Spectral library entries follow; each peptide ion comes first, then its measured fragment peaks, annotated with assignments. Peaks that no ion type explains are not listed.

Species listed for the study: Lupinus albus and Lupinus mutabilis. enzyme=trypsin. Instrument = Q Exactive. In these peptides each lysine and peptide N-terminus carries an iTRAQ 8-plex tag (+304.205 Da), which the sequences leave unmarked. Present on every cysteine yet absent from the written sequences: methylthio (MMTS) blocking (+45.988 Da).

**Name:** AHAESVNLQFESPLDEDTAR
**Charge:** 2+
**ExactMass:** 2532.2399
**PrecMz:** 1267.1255
mz	relative abundance	Ion
2157.974	334	y19
2020.935	360	y18
1820.840	320	y16
1634.763	378	y14
1530.789	163	b11
1407.635	192	y12
1279.583	246	y11
1258.114	1000	precursor-H2O^2
1254.667	213	b9
1132.502	165	y10
1126.618	204	b8
1079.514	310	y19^2
1013.523	277	b7
1003.469	493	y9
782.410	183	b5-H2O
713.388	406	b4
591.274	683	y5
584.346	218	b3
513.307	525	b2
485.313	251	a2
462.234	139	y4
376.249	858	b1
347.206	581	y3
305.213	181	tag ion
175.122	270	y1
Certainty: very strong